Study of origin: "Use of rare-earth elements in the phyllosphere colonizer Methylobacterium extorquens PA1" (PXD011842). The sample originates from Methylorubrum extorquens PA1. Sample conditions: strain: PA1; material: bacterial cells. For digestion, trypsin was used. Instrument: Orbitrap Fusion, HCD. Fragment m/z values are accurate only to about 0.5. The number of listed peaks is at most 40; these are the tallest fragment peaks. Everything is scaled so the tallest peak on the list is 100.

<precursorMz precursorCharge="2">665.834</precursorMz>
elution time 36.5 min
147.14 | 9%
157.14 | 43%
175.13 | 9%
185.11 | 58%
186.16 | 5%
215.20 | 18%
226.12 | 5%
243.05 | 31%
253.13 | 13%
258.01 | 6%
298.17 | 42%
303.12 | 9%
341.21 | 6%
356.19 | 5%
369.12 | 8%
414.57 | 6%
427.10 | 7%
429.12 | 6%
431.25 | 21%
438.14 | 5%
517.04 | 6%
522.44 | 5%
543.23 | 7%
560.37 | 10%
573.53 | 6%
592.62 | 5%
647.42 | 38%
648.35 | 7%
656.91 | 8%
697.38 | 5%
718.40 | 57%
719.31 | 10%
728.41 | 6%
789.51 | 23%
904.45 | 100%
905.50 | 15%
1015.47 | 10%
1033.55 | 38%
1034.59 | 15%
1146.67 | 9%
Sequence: ALLEN(deam)AASEQGAR (0.99)
Molecular formula: C54H91N17O22
Monoisotopic mass: 1329.6525 Da
Matched intensity: 77%
Precursor neutral mass: 1329.653 Da
Order taken from the database: A1-L2, G11-A12
Annotated peaks:
157.14: a2
175.13: y1
185.11: b2
298.17: b3
303.12: y3
427.10: b4
431.25: y4
543.23: y5-NH3
560.37: y5
647.42: y6
648.35: y6 iso1
656.91: precursor-H2O 2+
718.40: y7
719.31: y7 iso1
789.51: y8
904.45: y9
905.50: y9 iso1
1015.47: y10-H2O
1033.55: y10
1034.59: y10 iso1
1146.67: y11